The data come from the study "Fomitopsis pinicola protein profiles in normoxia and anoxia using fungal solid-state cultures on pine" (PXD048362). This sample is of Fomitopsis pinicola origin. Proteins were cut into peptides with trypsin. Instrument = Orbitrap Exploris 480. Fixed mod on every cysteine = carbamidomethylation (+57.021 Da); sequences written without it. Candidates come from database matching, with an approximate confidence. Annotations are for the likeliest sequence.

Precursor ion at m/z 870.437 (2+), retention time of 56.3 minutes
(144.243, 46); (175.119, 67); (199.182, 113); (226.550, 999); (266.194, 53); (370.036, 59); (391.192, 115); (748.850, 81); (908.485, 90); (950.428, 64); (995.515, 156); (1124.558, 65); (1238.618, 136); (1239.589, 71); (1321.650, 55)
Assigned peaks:
y1+: 175.119
a2+: 199.182
y3+: 391.192
y7+: 908.485
y8+: 995.515
y9+: 1124.558
Rank 1: LIQM(+15.99)NESYQLLSER
Probability: 90%
Not ruled out: none in contention
Modified residues: oxidation on M4; Calculated monoisotopic mass: 1738.8560 Da; Intensity explained: 28%; Bond coverage: 5 of 13; Neutral mass: 1738.859 Da